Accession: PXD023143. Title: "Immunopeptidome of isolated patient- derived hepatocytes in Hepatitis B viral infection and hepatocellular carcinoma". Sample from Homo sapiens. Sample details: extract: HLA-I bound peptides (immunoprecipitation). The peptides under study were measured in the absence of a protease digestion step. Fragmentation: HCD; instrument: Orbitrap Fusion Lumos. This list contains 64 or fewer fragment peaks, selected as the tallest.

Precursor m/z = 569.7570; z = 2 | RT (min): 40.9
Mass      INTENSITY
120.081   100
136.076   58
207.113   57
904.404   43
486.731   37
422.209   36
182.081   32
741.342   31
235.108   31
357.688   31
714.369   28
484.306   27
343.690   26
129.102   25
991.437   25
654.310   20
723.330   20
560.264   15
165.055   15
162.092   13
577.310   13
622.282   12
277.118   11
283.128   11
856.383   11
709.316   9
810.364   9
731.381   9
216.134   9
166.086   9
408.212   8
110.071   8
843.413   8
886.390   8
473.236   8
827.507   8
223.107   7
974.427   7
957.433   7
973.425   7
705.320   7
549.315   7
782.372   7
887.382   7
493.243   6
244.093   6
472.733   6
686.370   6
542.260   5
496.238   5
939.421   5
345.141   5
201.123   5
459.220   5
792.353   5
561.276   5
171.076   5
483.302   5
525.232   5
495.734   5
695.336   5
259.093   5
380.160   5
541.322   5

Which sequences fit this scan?
FSYSKNETY - very strong, 99%

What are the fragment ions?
[(182.081, "y_1"), (283.128, "y_2"), (654.310, "y_5"), (741.342, "y_6"), (904.404, "y_7"), (991.437, "y_8"), (235.108, "b_2"), (856.383, "b_7"), (957.433, "b_8"), (723.330, "y_6-H2O"), (886.390, "y_7-H2O"), (887.382, "y_7-NH3"), (973.425, "y_8-H2O"), (380.160, "b_3-H2O"), (939.421, "b_8-H2O"), (207.113, "a_2"), (216.134, "internal SK"), (244.093, "internal NE"), (345.141, "internal NET"), (459.220, "internal SKNE"), (473.236, "internal KNET"), (493.243, "internal YSKN"), (120.081, "immonium F"), (136.076, "immonium Y"), (974.427, "y_8-H2O+i")]

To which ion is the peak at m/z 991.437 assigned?
What appears at m/z 991.437 is y_8, namely the last 8 residues (SYSKNETY), charge 1+.

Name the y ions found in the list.
y1, y2, y5, y6, y7 and y8.